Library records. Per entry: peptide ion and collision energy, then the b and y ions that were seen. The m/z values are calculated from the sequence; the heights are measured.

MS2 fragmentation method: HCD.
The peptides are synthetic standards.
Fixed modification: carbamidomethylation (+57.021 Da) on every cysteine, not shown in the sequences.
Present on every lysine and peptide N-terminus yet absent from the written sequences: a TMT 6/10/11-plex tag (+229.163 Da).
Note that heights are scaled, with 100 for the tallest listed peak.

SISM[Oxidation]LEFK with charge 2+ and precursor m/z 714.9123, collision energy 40
317.202/100 b1;
376.276/58 y1;
430.286/50 b2;
517.318/56 b3;
523.344/64 y2;
652.387/32 y3;
664.354/8 b4;
765.471/21 y4;
777.438/4 b5;
906.480/5 b6;
999.538/2 y6;
1053.549/2 b7

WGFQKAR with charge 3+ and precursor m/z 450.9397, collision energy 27
175.119/100 y1;
246.156/7 y2;
302.211/5 y3++;
366.240/4 y4++;
439.774/6 y5++;
468.285/41 y6++;
473.271/40 b2;
553.332/68 b5++;
588.850/71 b6++;
620.339/17 b3

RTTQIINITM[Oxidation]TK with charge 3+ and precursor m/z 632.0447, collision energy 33
244.163/1 b2++;
312.683/2 y3++;
358.716/10 b4++;
363.207/9 y4++;
376.276/19 y1;
415.258/23 b5++;
419.749/2 y5++;
471.800/39 b6++;
476.770/1 y6++;
477.323/29 y2;
487.319/1 b2;
528.822/100 b7++;
585.364/38 b8++;
624.359/20 y3;
635.888/30 b9++;
709.405/4 b10++;
716.425/4 b4;
725.406/29 y4;
759.929/2 b11++;
829.509/8 b5;
838.491/10 y5;
942.593/6 b6;
952.534/7 y6;
1056.636/11 b7;
1169.720/3 b8

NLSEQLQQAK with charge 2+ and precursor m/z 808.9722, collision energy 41
344.213/100 b1;
376.276/45 y1;
447.313/37 y2;
457.297/42 b2;
544.329/34 b3;
575.371/25 y3;
673.372/47 b4;
703.430/19 y4;
801.430/58 b5;
816.514/12 y5;
914.514/20 b6;
944.573/5 y6;
1042.573/14 b7;
1073.615/3 y7;
1160.647/4 y8;
1170.632/5 b8;
1241.669/1 b9;
1273.731/1 y9

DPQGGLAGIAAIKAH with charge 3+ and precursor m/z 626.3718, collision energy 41
156.077/51 y1;
227.114/14 y2;
292.690/5 y3++;
345.197/42 b1;
349.232/5 y4++;
384.750/7 y5++;
420.269/6 y6++;
442.250/4 b2;
476.811/1 y7++;
505.321/1 y8++;
570.308/9 b3;
584.372/30 y3;
627.330/10 b4;
684.351/100 b5;
697.456/17 y4;
768.493/22 y5;
797.435/32 b6;
826.001/8 b13++;
839.530/28 y6;
861.519/2 b14++;
868.473/19 b7;
925.494/62 b8;
952.614/3 y7;
1009.636/8 y8;
1038.578/6 b9;
1080.673/5 y9;
1109.615/4 b10;
1180.652/4 b11;
1293.736/2 b12

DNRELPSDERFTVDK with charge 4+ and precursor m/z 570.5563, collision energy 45
308.174/27 b3++;
345.197/100 b1;
372.696/28 b4++;
376.276/85 y1;
429.238/15 b5++;
459.240/15 b2;
477.764/4 b6++;
491.303/54 y2;
497.798/16 y6++;
521.280/10 b7++;
562.319/63 y7++;
578.793/79 b8++;
590.371/25 y3;
615.341/3 b3;
619.833/4 y8++;
635.316/5 b14+++;
643.315/16 b9++;
645.676/9 y14+++;
663.349/7 y9++;
691.419/16 y4;
711.875/20 y10++;
744.384/3 b4;
768.417/4 y11++;
838.487/13 y5;
857.468/3 b5;
952.471/2 b14++;
1156.580/2 b8

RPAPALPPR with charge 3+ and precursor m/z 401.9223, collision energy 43
175.119/100 y1;
185.116/4 y3++;
193.639/10 b1++;
242.166/5 b2++;
272.172/26 y2;
277.684/10 b3++;
326.211/22 b4++;
361.729/66 b5++;
386.271/9 b1;
418.271/22 b6++;
482.309/18 y4;
483.324/6 b2;
553.346/23 y5;
554.361/13 b3;
650.398/23 y6;
651.414/14 b4;
721.436/4 y7;
722.451/26 b5;
818.488/12 y8

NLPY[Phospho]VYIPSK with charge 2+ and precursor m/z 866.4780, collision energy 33
344.213/53 b1;
376.276/13 y1;
457.297/88 b2;
463.308/3 y2;
554.350/2 b3;
560.361/100 y3;
638.333/2 y8++;
673.445/8 y4;
797.380/3 b4;
836.508/6 y5;
896.448/4 b5;
935.576/2 y6;
1059.511/6 b6;
1172.595/9 b7;
1275.659/11 y8;
1388.743/1 y9

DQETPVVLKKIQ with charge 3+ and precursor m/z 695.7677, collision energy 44
147.076/15 y1;
260.160/3 y2;
345.197/100 b1;
473.256/31 b2;
487.842/2 y4++;
544.384/3 y5++;
593.918/3 y6++;
602.298/48 b3;
617.418/14 y3;
691.979/5 y8++;
703.346/39 b4;
734.942/6 b9++;
800.399/3 b5;
899.467/16 b6;
974.676/4 y4;
998.536/13 b7;
1087.760/4 y5;
1111.620/5 b8;
1186.829/3 y6

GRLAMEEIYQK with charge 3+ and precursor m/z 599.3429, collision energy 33
222.150/5 b2++;
252.671/2 y2++;
314.211/4 b4++;
334.202/12 y3++;
376.276/50 y1;
379.731/6 b5++;
444.252/35 b6++;
455.266/1 y5++;
504.334/58 y2;
508.773/100 b7++;
565.315/55 b8++;
646.847/33 b9++;
667.398/72 y3;
710.876/16 b10++;
758.454/2 b5;
780.482/18 y4;
887.497/2 b6;
909.524/10 y5;
1016.540/11 b7;
1038.567/2 y6;
1129.624/9 b8;
1169.607/2 y7;
1292.687/4 b9

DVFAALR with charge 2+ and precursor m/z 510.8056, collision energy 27
175.119/100 y1;
288.203/4 y2;
345.197/31 b1;
359.240/3 y3;
430.277/4 y4;
444.266/11 b2;
577.346/11 y5;
591.334/10 b3;
662.371/26 b4;
676.414/21 y6;
733.408/69 b5;
846.492/37 b6

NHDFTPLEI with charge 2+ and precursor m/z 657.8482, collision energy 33
132.102/7 y1;
261.145/10 y2;
344.213/5 b1;
372.187/23 b4++;
374.229/4 y3;
422.711/59 b5++;
471.238/26 b6++;
471.281/21 y4;
481.272/9 b2;
527.780/26 b7++;
572.329/5 y5;
592.301/16 b8++;
596.299/35 b3;
743.367/38 b4;
844.415/100 b5;
1054.552/11 b7